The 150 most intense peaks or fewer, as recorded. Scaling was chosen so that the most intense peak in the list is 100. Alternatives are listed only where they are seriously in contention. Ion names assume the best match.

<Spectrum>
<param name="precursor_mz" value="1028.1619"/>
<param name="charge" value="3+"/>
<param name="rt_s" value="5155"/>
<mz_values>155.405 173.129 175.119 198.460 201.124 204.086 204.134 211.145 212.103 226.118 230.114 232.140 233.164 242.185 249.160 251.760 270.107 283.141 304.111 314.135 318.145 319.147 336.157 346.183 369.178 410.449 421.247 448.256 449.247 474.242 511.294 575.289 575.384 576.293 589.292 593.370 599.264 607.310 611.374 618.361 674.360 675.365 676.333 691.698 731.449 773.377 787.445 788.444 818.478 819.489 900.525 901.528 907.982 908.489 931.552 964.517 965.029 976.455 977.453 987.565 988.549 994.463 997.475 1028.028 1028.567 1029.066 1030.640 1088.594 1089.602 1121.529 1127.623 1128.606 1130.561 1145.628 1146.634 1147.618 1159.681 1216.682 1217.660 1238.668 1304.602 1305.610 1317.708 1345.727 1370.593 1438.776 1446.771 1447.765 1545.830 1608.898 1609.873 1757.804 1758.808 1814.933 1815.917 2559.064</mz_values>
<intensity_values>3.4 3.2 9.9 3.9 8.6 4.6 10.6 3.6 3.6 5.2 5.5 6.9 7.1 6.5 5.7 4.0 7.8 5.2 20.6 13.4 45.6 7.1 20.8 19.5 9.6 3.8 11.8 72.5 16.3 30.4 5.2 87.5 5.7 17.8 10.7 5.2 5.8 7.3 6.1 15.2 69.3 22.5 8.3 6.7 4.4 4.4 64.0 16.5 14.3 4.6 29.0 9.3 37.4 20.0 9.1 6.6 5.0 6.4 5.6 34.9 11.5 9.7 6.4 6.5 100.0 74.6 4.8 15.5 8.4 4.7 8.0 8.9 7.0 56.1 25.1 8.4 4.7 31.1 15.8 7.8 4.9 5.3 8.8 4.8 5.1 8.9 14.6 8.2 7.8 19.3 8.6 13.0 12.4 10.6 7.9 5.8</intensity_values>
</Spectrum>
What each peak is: 173.129 -> internal SL-28; 175.119 -> y1; 201.124 -> internal SL; 212.103 -> internal TQ-18; 230.114 -> internal TQ; 232.140 -> y2; 318.145 -> b3-18; 319.147 -> b3-18 M+1; 336.157 -> b3; 346.183 -> y3; 421.247 -> a4; 449.247 -> b4; 474.242 -> y4; 575.289 -> y5; 576.293 -> y5 M+1; 589.292 -> b6-18; 607.310 -> b6; 674.360 -> y6; 675.365 -> y6 M+1; 676.333 -> b7-18; 787.445 -> y7; 788.444 -> y7 M+1; 900.525 -> y8; 901.528 -> y8 M+1; 976.455 -> b9-18; 977.453 -> b9-18 M+1; 987.565 -> y9; 994.463 -> b9; 1088.594 -> y10; 1089.602 -> y10 M+1; 1127.623 -> y11-18; 1128.606 -> y11-17; 1145.628 -> y11; 1146.634 -> y11 M+1; 1216.682 -> y12; 1317.708 -> y13; 1370.593 -> b13-18; 1446.771 -> y14; 1447.765 -> y14 M+1
Possible identities:
1. ATYIGTSNWSGSYFTETAGTSLLVTQNGR [99%]
Mods: none
Molecular formula: C135H204N36O47
Error: -1.3 ppm
Explained intensity: 52%
Bond coverage: 18 of 28
Species: Bos taurus
Precursor neutral mass: 3081.464 Da
Order taken from the database: A1-Y3, G5-T6, S7-W9, S10-T15

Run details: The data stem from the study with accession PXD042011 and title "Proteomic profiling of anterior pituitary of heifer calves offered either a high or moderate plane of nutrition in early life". Sampled organism(s): Bos taurus. Proteolytic enzyme: trypsin. Instrument used: Q Exactive HF. Fragmentation used: HCD.